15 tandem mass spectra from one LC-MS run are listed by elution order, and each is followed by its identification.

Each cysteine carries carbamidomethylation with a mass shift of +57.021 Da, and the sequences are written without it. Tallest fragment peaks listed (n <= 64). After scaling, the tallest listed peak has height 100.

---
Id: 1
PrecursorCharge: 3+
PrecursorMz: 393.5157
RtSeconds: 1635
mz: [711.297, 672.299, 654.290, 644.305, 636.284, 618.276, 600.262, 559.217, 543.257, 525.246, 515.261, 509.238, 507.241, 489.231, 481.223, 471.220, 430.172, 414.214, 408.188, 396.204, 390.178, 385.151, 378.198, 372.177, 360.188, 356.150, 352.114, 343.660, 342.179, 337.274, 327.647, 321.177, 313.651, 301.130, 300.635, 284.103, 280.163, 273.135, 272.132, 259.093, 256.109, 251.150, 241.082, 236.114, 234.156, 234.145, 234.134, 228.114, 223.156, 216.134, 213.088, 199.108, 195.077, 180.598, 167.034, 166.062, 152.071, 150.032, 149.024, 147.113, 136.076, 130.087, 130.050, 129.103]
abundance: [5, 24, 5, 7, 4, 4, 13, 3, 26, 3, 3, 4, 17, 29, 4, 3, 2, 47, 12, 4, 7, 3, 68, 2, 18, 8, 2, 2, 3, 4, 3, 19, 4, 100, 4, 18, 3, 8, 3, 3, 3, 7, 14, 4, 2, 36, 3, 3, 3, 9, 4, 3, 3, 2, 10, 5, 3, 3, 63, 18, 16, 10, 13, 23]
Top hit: YHIEEEGSSK (99%)
Monoisotopic mass: 1177.5251 Da | Explained intensity: 71% | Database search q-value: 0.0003 | Source protein: Phosphoglycerate kinase (PGK1, P46273) | Protein's organism: Candida albicans
Annotation:
y1-H2O	129.103
y1-NH3	130.087
imm. Y	136.076
y1	147.113
y4-H2O++	180.598
y2-H2O	216.134
internal HI-CO	223.156
y2	234.145
internal EE-H2O	241.082
internal HI	251.150
internal EE	259.093
b4++	272.132
a2	273.135
b2	301.130
y3	321.177
b5-H2O++	327.647
y4-H2O	360.188
internal IEE	372.177
y4	378.198
b3-H2O	396.204
b3	414.214
y5-H2O	489.231
y5	507.241
internal HIEE	509.238
a4	515.261
b4-H2O	525.246
b4	543.257
y6-H2O	618.276
y6	636.284
a5	644.305
b5-H2O	654.290
b5	672.299

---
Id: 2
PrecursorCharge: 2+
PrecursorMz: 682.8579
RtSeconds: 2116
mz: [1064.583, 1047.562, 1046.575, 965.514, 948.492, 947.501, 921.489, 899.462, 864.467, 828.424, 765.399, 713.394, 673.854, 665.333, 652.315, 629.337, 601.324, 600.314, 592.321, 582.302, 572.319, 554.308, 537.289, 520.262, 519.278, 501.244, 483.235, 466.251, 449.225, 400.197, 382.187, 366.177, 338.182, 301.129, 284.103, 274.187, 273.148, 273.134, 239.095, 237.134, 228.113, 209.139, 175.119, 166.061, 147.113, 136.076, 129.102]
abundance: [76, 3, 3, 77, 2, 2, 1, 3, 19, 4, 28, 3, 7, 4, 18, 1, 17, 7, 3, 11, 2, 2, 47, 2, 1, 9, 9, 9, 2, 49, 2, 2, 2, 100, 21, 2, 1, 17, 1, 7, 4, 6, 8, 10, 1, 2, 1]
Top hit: YHVTVIDAPGHR (99%)
Monoisotopic mass: 1363.6997 Da | Explained intensity: 91% | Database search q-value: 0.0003 | Source protein: Elongation factor 1-alpha 1 (TEF1, P0CY35) | Protein's organism: Candida albicans
Annotation:
imm. Y	136.076
y1	175.119
internal HV-CO	209.139
internal HV	237.134
a2	273.134
b2	301.129
internal HVT	338.182
b3-H2O	382.187
b3	400.197
y4-NH3	449.225
y4	466.251
b4-H2O	483.235
b4	501.244
y5-NH3	520.262
y5	537.289
a5	572.319
b5-H2O	582.302
y11-H2O++	592.321
b5	600.314
y11++	601.324
y6	652.315
precursor-H2O++	673.854
b6	713.394
y7	765.399
b7	828.424
y8	864.467
b8	899.462
y9-H2O	947.501
y9-NH3	948.492
y9	965.514
y10-H2O	1046.575
y10-NH3	1047.562
y10	1064.583

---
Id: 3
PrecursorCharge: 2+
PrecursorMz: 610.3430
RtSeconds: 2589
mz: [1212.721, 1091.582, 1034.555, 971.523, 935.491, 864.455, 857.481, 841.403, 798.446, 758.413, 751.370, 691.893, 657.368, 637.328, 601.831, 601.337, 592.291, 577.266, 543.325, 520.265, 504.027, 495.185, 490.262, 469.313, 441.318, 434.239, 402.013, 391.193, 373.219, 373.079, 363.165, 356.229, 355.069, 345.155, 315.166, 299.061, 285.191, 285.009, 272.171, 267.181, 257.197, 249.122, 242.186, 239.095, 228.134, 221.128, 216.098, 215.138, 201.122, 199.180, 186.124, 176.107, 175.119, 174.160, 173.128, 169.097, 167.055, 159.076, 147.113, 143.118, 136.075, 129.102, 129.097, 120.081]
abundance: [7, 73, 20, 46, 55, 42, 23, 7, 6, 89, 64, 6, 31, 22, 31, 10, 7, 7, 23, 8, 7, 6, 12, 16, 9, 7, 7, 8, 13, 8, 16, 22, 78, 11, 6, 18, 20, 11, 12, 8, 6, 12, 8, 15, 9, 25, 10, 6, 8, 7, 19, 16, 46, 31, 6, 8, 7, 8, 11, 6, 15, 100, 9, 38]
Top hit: KGVAINFVTDR (99%)
Monoisotopic mass: 1218.6721 Da | Explained intensity: 43% | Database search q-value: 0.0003 | Source protein: ATP-dependent RNA helicase eIF4A (TIF1, P87206) | Protein's organism: Candida albicans
Annotation:
imm. F	120.081
b2-NH3	169.097
internal VT-CO	173.128
y1	175.119
b2	186.124
internal VT	201.122
internal IN	228.134
a3	257.197
b3-H2O	267.181
b3	285.191
b4	356.229
y3	391.193
a5	441.318
b5	469.313
y4	490.262
precursor-H2O++	601.337
precursor-NH3++	601.831
y5	637.328
y6	751.370
y7	864.455
y8	935.491
y9	1034.555
y10	1091.582

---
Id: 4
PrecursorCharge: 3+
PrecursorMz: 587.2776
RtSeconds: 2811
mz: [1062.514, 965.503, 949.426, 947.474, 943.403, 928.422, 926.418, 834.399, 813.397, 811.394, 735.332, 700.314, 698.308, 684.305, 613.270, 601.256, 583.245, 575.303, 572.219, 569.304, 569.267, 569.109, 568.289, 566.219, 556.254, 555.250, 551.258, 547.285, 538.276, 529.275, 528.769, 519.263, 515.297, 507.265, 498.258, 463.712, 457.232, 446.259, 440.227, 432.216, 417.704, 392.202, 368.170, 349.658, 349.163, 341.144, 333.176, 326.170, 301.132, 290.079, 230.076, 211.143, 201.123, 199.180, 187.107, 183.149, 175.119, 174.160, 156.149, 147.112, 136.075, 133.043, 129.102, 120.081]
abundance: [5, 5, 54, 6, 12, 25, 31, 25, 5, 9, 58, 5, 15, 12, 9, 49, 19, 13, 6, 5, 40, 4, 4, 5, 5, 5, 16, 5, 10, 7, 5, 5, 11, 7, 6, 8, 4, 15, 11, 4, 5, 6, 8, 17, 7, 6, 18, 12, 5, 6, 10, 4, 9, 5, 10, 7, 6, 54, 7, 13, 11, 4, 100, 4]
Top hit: AKGDNDPLDVCEIGEK (99%)
Monoisotopic mass: 1758.8094 Da | Explained intensity: 59% | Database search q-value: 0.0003 | Source protein: Inorganic pyrophosphatase (IPP1, P83777) | Protein's organism: Candida albicans
Annotation:
b3-H2O++	120.081
y1-H2O	129.102
imm. C(cam)	133.043
y1	147.112
internal PL-CO	183.149
internal PL	211.143
internal DN	230.076
internal CE	290.079
b6++	301.132
internal DPL	326.170
y3	333.176
b7-NH3++	341.144
b7++	349.658
y6++	368.170
y7++	417.704
y4	446.259
b9++	463.712
y5	575.303
b6-H2O	583.245
b6	601.256
b7	698.308
y6	735.332
b8	811.394
y7	834.399
b9	926.418
y8	949.426
y9	1062.514

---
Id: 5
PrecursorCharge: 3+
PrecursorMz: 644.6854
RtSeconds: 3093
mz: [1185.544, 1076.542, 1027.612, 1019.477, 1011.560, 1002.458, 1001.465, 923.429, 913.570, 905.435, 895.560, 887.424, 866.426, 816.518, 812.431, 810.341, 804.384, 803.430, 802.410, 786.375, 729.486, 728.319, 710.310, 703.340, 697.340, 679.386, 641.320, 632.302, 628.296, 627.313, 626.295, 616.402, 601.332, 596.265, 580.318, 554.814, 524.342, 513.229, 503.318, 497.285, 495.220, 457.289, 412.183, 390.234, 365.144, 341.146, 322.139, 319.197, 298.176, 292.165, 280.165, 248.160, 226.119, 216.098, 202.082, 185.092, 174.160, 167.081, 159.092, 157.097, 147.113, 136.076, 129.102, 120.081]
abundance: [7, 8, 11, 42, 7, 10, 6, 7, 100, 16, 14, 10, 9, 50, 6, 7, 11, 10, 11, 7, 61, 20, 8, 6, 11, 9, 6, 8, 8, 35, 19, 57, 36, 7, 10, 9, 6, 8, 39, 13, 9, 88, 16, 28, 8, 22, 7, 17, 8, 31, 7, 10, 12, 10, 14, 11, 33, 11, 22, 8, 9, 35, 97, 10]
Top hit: YKPQDATTNPSLILAATK (99%)
Monoisotopic mass: 1931.0364 Da | Explained intensity: 72% | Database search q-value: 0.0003 | Source protein: Transaldolase (TAL1, Q5A017) | Protein's organism: Candida albicans
Annotation:
y1-H2O	129.102
imm. Y	136.076
y1	147.113
internal PS-CO	157.097
internal PS-H2O	167.081
internal PS	185.092
internal TN	216.098
internal PQ	226.119
y2	248.160
internal PSL-H2O	280.165
b2	292.165
internal PSL	298.176
y3	319.197
internal PQD	341.146
y4	390.234
internal PQDA	412.183
y9++	457.289
y5	503.318
internal PQDAT	513.229
internal PSLIL	524.342
y6	616.402
b5	632.302
b6	703.340
y7	729.486
b7-H2O	786.375
b7	804.384
y16-NH3++	812.431
y8	816.518
b8-H2O	887.424
y9-H2O	895.560
b8	905.435
y9	913.570
b9-H2O	1001.465
b9-NH3	1002.458
b9	1019.477
y10	1027.612
b11-H2O	1185.544

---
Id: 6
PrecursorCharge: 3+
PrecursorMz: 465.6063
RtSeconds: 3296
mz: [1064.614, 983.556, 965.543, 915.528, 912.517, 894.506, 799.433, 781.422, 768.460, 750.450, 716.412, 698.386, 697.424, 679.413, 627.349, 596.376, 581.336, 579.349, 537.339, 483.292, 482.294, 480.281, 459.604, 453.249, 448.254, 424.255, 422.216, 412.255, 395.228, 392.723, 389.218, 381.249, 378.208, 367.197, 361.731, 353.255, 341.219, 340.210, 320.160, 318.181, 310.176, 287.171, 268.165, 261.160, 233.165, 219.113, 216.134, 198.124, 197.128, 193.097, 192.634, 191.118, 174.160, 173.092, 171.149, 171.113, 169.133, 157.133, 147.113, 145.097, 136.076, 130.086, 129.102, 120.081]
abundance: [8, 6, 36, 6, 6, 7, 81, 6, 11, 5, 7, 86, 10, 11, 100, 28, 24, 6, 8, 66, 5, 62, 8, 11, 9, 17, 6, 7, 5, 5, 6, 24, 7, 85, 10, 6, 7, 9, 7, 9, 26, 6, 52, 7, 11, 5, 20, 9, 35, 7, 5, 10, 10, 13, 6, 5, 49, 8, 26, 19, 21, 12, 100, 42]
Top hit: SKPVALTAFLGYK (99%)
Monoisotopic mass: 1393.7969 Da | Explained intensity: 91% | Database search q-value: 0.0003 | Source protein: Large ribosomal subunit protein uL3 (RPL3, Q59LS1) | Protein's organism: Candida albicans
Annotation:
imm. F	120.081
y1-H2O	129.102
y1-NH3	130.086
imm. Y	136.076
internal TA-CO	145.097
y1	147.113
internal PV-CO	169.133
internal VA	171.113
internal TA	173.092
internal AF-CO	191.118
internal PV	197.128
b2-H2O	198.124
b2	216.134
internal AF	219.113
internal FL-CO	233.165
internal FL	261.160
internal PVA	268.165
y2	310.176
internal FLG	318.181
internal TAF	320.160
b7-H2O++	340.210
y3	367.197
internal PVAL	381.249
internal AFLG	389.218
b4-NH3	395.228
b4	412.255
y8-NH3++	448.254
precursor-H2O+++	459.604
y4	480.281
internal PVALT	482.294
b5	483.292
b6-NH3	579.349
y11-H2O++	581.336
b6	596.376
y5	627.349
b7-H2O	679.413
b7	697.424
y6	698.386
b8-H2O	750.450
b8	768.460
y7-H2O	781.422
y7	799.433
y8-H2O	894.506
y8	912.517
b9	915.528
y9-H2O	965.543
y9	983.556
y10-H2O	1064.614

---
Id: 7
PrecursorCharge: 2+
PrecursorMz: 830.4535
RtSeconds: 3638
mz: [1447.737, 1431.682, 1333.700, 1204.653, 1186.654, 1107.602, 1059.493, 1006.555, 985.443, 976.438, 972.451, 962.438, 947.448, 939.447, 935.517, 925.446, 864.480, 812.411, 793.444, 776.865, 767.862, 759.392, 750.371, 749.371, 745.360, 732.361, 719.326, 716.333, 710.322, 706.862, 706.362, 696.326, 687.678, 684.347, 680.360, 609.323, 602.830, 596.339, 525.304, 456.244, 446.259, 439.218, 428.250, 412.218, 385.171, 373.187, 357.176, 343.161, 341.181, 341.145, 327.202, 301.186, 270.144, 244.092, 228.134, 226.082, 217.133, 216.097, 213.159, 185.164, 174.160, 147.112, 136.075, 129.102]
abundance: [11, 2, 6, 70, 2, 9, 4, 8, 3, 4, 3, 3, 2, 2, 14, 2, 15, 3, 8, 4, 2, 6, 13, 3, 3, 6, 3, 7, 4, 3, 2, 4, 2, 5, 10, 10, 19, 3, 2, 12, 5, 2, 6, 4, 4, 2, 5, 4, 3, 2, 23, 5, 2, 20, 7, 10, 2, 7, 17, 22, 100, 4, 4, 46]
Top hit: VINEPTAAALAYGLEK (99%)
Monoisotopic mass: 1658.8879 Da | Explained intensity: 64% | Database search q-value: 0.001 | Source protein: Heat shock protein SSC1, mitochondrial (SSC1, P83784) | Protein's organism: Candida albicans
Annotation:
y1-H2O	129.102
imm. Y	136.075
y1	147.112
a2	185.164
b2	213.159
internal NE-CO	216.097
internal NE-H2O	226.082
internal IN	228.134
internal NE	244.092
internal PTA	270.144
b3	327.202
internal NEP	341.145
internal PTAA	341.181
internal INE	357.176
internal PTAAA	412.218
y4-H2O	428.250
b4-NH3	439.218
y4	446.259
b4	456.244
internal PTAAAL	525.304
y12++	602.830
y5	609.323
y6	680.360
y7	793.444
y8	864.480
y9	935.517
y10	1006.555
y11	1107.602
y12-H2O	1186.654
y12	1204.653
y13	1333.700
y14	1447.737

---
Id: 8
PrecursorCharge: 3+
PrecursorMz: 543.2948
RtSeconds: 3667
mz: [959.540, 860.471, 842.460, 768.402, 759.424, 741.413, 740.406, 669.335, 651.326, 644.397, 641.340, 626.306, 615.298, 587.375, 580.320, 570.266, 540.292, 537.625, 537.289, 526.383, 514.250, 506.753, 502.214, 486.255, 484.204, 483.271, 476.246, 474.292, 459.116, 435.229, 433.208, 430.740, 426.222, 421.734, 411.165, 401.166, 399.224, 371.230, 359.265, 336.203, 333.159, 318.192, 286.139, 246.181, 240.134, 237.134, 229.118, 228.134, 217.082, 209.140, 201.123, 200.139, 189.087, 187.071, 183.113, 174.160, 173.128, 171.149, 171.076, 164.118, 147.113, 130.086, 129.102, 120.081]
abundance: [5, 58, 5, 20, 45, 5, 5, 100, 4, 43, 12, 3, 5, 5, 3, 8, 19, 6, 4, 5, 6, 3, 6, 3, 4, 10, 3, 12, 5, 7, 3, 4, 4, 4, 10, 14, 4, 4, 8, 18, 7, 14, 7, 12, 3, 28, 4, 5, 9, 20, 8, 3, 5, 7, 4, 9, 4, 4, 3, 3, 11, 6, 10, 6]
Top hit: HVVFGEVTDGLDIVK (99%)
Monoisotopic mass: 1626.8617 Da | Explained intensity: 85% | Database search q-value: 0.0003 | Source protein: Peptidyl-prolyl cis-trans isomerase (CYP1, P22011) | Protein's organism: Candida albicans
Annotation:
imm. F	120.081
y1-H2O	129.102
y1-NH3	130.086
y1	147.113
internal VT-CO	173.128
internal VT-H2O	183.113
internal GE	187.071
internal TD-CO	189.087
internal VT	201.123
a2	209.140
internal TD	217.082
internal EV	229.118
b2	237.134
y2	246.181
internal GEV	286.139
b3-H2O	318.192
b3	336.203
y3	359.265
internal GLDI	399.224
internal DGLD	401.166
y8-H2O++	421.734
b8-H2O++	426.222
y8++	430.740
internal VFGE	433.208
b8++	435.229
y4	474.292
b4	483.271
precursor-H2O+++	537.289
precursor-H2O+++ iso1	537.625
b5	540.292
y5	587.375
b12-H2O++	626.306
a6	641.340
y6	644.397
b6-H2O	651.326
b6	669.335
a7	740.406
y7-H2O	741.413
y7	759.424
b7	768.402
y8-H2O	842.460
y8	860.471
y9	959.540

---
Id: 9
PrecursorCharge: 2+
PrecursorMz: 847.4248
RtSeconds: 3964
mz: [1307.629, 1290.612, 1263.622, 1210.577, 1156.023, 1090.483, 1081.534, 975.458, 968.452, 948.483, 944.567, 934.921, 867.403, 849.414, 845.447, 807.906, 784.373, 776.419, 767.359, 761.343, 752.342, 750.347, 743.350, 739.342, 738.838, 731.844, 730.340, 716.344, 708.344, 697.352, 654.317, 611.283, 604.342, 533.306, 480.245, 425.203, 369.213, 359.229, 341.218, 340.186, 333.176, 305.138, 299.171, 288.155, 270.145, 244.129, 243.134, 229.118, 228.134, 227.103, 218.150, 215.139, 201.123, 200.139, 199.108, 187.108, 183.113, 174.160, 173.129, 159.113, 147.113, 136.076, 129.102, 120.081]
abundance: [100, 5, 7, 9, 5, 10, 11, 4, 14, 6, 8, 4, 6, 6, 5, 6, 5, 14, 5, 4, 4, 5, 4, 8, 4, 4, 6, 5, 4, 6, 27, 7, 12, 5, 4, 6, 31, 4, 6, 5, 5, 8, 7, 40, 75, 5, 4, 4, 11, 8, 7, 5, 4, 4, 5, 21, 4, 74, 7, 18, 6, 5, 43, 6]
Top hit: SVTVPELTQQMFDAK (99%)
Monoisotopic mass: 1692.8393 Da | Explained intensity: 64% | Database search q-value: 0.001 | Source protein: Tubulin beta chain (TUB2, P10875) | Protein's organism: Candida albicans
Annotation:
imm. F	120.081
y1-H2O	129.102
y1	147.113
a2	159.113
b2	187.108
internal PE-CO	199.108
y2-H2O	200.139
y2-NH3	201.123
internal LT	215.139
y2	218.150
internal PE	227.103
internal EL	243.134
b3-H2O	270.145
b3	288.155
y3	333.176
internal PEL	340.186
b4-H2O	369.213
y7-H2O++	425.203
y4	480.245
y5	611.283
y11++	654.317
internal PELTQQ	697.352
y6	739.342
y7	867.403
y8	968.452
y9	1081.534
y10	1210.577
y11-NH3	1290.612
y11	1307.629

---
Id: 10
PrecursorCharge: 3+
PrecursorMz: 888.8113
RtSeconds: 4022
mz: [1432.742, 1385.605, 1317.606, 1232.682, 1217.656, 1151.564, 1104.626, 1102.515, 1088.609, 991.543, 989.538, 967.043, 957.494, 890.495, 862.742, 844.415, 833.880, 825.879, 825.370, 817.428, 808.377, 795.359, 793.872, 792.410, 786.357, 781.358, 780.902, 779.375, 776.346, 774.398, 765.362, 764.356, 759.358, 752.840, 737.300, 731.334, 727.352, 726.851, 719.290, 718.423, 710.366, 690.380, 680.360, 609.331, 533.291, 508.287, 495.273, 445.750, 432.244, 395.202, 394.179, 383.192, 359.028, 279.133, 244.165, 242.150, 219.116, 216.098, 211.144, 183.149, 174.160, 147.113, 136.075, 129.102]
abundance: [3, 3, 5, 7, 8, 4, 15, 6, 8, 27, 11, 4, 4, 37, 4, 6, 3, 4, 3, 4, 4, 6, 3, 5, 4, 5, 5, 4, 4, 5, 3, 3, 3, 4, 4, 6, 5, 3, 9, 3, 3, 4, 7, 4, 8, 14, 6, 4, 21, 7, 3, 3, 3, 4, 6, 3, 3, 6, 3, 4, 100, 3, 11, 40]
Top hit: TVHGIPIGDVVESQQITPIFTPSTK (99%)
Monoisotopic mass: 2663.4170 Da | Explained intensity: 46% | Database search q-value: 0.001
Annotation:
y1-H2O	129.102
y1	147.113
internal PIGD	383.192
b4	395.202
y4	432.244
y8++	445.750
b10++	495.273
b5	508.287
y5	533.291
b12++	609.331
y6	680.360
b7	718.423
b15++	780.902
y8	890.495
b10	989.538
y9	991.543
b11	1088.609
y10	1104.626
b12	1217.656
y11	1232.682
b14	1432.742

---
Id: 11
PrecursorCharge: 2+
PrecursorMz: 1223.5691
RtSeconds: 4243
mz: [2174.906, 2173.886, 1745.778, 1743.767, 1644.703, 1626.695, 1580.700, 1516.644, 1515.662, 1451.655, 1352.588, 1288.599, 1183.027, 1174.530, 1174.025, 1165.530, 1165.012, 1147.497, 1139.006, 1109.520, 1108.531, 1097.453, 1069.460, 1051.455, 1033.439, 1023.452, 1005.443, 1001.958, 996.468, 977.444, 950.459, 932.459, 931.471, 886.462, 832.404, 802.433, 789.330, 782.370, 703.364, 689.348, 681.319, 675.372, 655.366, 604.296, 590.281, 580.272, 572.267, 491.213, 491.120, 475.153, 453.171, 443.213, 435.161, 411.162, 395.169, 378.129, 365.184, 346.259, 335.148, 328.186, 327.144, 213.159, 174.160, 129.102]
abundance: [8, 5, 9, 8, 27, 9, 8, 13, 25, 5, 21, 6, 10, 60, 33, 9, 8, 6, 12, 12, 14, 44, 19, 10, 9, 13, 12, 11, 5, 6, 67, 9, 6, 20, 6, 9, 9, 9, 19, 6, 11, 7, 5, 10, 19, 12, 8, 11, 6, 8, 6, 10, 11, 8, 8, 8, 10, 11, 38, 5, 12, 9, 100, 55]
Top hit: VLFDDLVEYEDGTPATTSQM[Oxidation]AK (99%)
Monoisotopic mass: 2445.1257 Da | Explained intensity: 53% | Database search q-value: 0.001 | Source protein: Cytochrome b-c1 complex catalytic subunit, mitochondrial (CYT1, A0A1D8PHA3) | Protein's organism: Candida albicans
Annotation:
y1-H2O	129.102
b2	213.159
internal DLV	328.186
y3	365.184
internal FDD	378.129
internal DDLV	443.213
internal LFDD	491.213
b5-H2O	572.267
y5	580.272
b5	590.281
a6	675.372
y6	681.319
b6	703.364
y7	782.370
b7	802.433
y9-CH4SO	886.462
b8	931.471
y9	950.459
y18-H2O++	977.444
y11	1108.531
y21++	1174.025
y21++ iso1	1174.530
y13-CH4SO	1288.599
y13	1352.588
y14-CH4SO	1451.655
y14	1515.662
y15-CH4SO	1580.700
y15-H2O	1626.695
y15	1644.703
y16	1743.767

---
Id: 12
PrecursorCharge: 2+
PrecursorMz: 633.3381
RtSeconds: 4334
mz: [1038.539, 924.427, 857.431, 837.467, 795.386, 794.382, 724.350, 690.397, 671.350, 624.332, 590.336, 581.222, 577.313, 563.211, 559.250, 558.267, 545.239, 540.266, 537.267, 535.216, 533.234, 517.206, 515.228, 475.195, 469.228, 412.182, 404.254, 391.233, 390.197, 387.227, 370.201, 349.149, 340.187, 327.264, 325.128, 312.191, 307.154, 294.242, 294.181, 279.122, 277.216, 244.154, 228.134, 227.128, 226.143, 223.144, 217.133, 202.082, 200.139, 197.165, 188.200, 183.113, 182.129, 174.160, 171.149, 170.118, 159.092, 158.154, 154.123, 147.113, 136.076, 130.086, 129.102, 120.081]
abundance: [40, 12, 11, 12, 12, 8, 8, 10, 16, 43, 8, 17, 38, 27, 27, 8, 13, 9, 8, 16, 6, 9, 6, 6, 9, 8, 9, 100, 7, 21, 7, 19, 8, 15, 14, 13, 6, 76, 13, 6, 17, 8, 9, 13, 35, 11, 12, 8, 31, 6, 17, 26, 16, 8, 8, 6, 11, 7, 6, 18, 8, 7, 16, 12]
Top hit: QVSNFLWPFK (99%)
Monoisotopic mass: 1264.6604 Da | Explained intensity: 45% | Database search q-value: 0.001 | Source protein: Large ribosomal subunit protein uL30 (RPL7A, A0A1D8PDL6) | Protein's organism: Candida albicans
Annotation:
imm. F	120.081
y1-H2O	129.102
y1-NH3	130.086
y1	147.113
imm. W	159.092
a2	200.139
internal SN	202.082
b2	228.134
y2	294.181
internal SNF	349.149
y3	391.233
b4-NH3	412.182
b5-H2O	558.267
b5-NH3	559.250
y4	577.313
precursor-H2O++	624.332
b6-H2O	671.350
y5	690.397
y6	837.467
b7-H2O	857.431
y8	1038.539

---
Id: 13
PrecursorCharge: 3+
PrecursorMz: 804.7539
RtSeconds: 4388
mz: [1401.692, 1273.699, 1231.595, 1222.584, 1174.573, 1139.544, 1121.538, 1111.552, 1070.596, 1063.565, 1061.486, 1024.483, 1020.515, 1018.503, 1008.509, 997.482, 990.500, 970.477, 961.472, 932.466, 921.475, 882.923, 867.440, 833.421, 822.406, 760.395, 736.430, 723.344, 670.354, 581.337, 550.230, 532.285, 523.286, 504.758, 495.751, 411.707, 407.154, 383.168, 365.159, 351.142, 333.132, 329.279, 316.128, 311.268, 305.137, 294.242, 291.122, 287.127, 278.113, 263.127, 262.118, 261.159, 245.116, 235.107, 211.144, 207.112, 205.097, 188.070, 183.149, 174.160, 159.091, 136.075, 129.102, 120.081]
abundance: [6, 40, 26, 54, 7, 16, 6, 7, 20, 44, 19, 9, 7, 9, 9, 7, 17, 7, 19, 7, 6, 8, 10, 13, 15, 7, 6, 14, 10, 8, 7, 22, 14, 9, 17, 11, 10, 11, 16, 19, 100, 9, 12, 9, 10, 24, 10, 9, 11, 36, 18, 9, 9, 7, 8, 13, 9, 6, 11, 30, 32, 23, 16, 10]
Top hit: QRPEPDVVSMPLPVSLEDLYK (90%)
Monoisotopic mass: 2411.2406 Da | Explained intensity: 30% | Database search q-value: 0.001 | Source protein: Type II HSP40 co-chaperone (SIS1, Q59V92) | Protein's organism: Candida albicans
Annotation:
y1-H2O	129.102
imm. Y	136.075
b7++	411.707
b9-H2O++	495.751
b9++	504.758
y9-H2O++	523.286
y9++	532.285
b6	723.344
b7	822.406
y7	867.440
b8	921.475
b9-H2O	990.500
b9	1008.509
y9	1063.565
a10	1111.552
b10-H2O	1121.538
b10	1139.544
y11	1273.699

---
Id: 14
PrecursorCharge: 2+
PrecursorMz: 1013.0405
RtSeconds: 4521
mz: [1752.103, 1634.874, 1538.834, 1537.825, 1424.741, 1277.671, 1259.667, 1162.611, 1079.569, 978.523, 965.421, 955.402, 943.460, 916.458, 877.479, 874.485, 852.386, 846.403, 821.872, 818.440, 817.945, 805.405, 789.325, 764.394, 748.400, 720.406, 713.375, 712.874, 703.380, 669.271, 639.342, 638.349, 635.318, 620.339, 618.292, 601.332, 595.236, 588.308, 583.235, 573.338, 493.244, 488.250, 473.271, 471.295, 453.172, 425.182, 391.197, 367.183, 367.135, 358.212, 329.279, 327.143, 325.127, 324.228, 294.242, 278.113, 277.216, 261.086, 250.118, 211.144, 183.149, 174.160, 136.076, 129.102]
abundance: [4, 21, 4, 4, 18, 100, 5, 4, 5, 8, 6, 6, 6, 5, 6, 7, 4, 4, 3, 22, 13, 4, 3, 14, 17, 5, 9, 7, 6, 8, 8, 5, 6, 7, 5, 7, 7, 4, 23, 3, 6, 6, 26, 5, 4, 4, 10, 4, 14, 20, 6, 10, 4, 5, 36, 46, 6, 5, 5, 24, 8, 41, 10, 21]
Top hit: YNLPLFPTTTIGSFPQTK (99%)
Monoisotopic mass: 2024.0619 Da | Explained intensity: 66% | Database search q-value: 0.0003 | Source protein: 5-methyltetrahydropteroyltriglutamate--homocysteine methyltransferase (MET6, P82610) | Protein's organism: Candida albicans
Annotation:
y1-H2O	129.102
imm. Y	136.076
internal LP-CO	183.149
internal LP	211.144
a2	250.118
b2-NH3	261.086
b2	278.113
internal LPL	324.228
y3-H2O	358.212
b3	391.197
internal LPLF	471.295
y4	473.271
b4	488.250
a5	573.338
b5	601.332
y5	620.339
y12++	639.342
y13++	712.874
y13++ iso1	713.375
a6	720.406
b6	748.400
y7	764.394
y15++	817.945
y15++ iso1	818.440
y16++	874.485
y8	877.479
y9	978.523
y10	1079.569
y11-H2O	1162.611
y12-H2O	1259.667
y12	1277.671
y13	1424.741
y14	1537.825
y14 iso1	1538.834
y15	1634.874

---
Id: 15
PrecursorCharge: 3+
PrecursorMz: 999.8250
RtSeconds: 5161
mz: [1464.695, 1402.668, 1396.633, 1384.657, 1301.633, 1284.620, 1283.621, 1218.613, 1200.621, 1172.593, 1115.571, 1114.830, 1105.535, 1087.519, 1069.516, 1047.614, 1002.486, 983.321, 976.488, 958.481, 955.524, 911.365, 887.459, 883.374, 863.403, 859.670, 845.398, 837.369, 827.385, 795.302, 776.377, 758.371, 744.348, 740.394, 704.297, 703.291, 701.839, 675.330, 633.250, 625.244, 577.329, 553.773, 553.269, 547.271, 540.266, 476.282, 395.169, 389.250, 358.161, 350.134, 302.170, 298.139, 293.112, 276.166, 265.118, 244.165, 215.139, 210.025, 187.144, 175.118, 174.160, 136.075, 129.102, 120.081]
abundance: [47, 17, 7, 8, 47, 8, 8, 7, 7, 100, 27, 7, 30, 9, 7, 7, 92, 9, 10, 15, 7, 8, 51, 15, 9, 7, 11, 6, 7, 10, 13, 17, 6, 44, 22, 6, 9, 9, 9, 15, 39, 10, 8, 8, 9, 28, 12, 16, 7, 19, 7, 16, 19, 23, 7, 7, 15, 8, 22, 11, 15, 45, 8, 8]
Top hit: TLSSSAQTSIEIDSLYEGIDFYTSITR (99%)
Monoisotopic mass: 2996.4502 Da | Explained intensity: 76% | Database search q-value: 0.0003
Annotation:
imm. F	120.081
imm. Y	136.075
y1	175.118
a2	187.144
b2	215.139
internal YT	265.118
y2	276.166
internal YE	293.112
b3	302.170
internal YEG	350.134
internal EID	358.161
y3	389.250
y4	476.282
b6	547.271
y5	577.329
b7	675.330
y6	740.394
b8-H2O	758.371
b8	776.377
b9-H2O	845.398
b9	863.403
y7	887.459
b10-H2O	958.481
b10	976.488
y8	1002.486
b11-H2O	1087.519
b11	1105.535
y9	1115.571
y10	1172.593
b12	1218.613
y11-H2O	1283.621
y11-H2O iso1	1284.620
y11	1301.633
b14-H2O	1402.668
y12	1464.695

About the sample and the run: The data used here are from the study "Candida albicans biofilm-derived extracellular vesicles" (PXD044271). Sample species: Candida albicans. Biofilm EVs (20 µg protein) lysed in SDS with sonication, TCA precipitated, SP3 bead cleanup, DTT/IAA, Trypsin/Lys-C digestion; nanoLC (PepMap C18) coupled to Q Exactive, data-dependent MS/MS, Mascot search against Swiss-Prot Fungi. Conditions of this sample: strain: SC5314; material: biofilm-derived extracellular vesicles; medium: RPMI 1640 with HEPES; time: 48 h biofilm growth. Proteins were subjected to digestion with trypsin. Instrument: Q Exactive HF.